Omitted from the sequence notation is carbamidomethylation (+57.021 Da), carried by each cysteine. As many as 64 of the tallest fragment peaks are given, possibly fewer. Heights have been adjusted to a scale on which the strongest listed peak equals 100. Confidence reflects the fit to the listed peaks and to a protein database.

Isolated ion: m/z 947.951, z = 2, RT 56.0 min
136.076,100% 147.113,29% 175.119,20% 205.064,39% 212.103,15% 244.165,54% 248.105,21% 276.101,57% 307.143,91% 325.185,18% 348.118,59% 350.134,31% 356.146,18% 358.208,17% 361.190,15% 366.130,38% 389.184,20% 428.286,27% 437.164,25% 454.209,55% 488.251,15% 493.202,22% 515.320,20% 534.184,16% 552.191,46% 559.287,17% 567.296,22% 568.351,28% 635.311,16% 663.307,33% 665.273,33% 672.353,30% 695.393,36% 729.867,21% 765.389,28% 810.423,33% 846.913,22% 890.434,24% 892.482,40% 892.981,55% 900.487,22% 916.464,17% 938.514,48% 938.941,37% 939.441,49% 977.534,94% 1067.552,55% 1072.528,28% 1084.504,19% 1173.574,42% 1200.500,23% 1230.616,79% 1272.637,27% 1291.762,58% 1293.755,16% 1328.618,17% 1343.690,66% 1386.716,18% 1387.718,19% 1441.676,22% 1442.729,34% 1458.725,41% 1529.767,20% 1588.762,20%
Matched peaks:
y(1) +K	147.113
y(2) +C	307.143
y(3) +F	454.209
y(4) +L	567.296
y(5) +K	695.393
y(6) +D	810.423
y(7) +K	938.514
y(8) +E	1067.552
y(9) +Y	1230.616
y(10) +L	1343.690
y(10)^2	672.353
y(11) +D	1458.725
y(11)^2	729.867
y(12) +A	1529.767
y(12)^2	765.389
y(13)^2 +Y	846.913
y(14)^2 +S	890.434
b(3) +DSY	366.130
b(4) +A	437.164
b(5) +D	552.191
b(6) +L	665.273
b(10)	1200.500
b(11) +K	1328.618
b(12) +L	1441.676
b(13) +F	1588.762
b(3)-18	348.118
b(5)-18	534.184
prec-18^2	938.941
prec-17^2	939.441
int. YAD	350.134
imm. Y	136.076
Proposed sequence: DSYADLYEKDKLFCK (very high, 99%)
Theoretical neutral mass: 1893.8819 Da; Share of listed intensity explained: 56%; Cleavages seen: 14 of 14; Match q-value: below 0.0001; From protein: pyridoxal 5'-phosphate synthase (100678935, A0A7M7QIQ2); Position in protein: 121-135; Organism: Nasonia vitripennis; Observed mass: 1893.887 Da; Order not shown by the fragments: none

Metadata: In terms of species, the sample is from Nasonia vitripennis. Proteolysis: trypsin. Instrument | Q Exactive HF.